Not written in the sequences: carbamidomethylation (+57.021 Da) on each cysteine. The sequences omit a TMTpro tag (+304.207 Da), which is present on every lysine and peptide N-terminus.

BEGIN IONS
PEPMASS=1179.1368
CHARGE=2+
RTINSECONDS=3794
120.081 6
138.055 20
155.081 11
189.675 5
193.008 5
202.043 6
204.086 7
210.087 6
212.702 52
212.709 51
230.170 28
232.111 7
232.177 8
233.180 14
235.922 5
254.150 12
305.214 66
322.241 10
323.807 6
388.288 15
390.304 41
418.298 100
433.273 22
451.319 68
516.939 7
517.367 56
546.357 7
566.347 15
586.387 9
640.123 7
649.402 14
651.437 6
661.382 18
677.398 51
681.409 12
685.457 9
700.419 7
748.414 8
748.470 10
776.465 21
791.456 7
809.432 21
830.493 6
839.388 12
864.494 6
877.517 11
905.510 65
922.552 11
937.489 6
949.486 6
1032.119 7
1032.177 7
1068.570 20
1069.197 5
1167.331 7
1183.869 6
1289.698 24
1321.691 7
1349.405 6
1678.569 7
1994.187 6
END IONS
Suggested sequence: LVCVEYPGVVQNEDK (0.99)
PTMs: only the fixed ones
Share of listed intensity explained: 57%
Source protein: General transcription factor 3C polypeptide 5 (Gtf3c5, A1L1K6)
Position in protein: 24-38
Protein's organism: Rattus norvegicus
Measured neutral mass: 2356.259 Da
Residues whose order the peaks leave open: P7-V10, N12-E13
Interpreted peaks: {"b1": 418.298, "y1": 451.319, "intact tag": 305.214, "b5": 905.510, "b2": 517.367, "b3": 677.398, "a1": 390.304, "y9": 1289.698, "y4": 809.432, "b4": 776.465, "b6": 1068.570, "y2": 566.347, "a3": 649.402, "int PGV": 254.150, "int PG": 155.081, "a5": 877.517, "a4": 748.470, "y5": 937.489}
Likely interfering peptide: QLDSSNSTIAILQTEK (2+, m/z 1178.66): b2 546.357, b3 661.382, y3 681.409, b4 748.414, y5 922.552, b6 949.486, b10 1321.691

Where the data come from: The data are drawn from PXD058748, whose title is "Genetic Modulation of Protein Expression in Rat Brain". The analysed material came from Rattus norvegicus. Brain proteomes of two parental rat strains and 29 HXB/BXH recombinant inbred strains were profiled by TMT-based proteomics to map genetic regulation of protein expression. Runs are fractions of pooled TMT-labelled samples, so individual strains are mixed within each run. Sample conditions: material: whole brain. Enzymatic digestion was performed using trypsin. Acquisition: HCD on Orbitrap Fusion.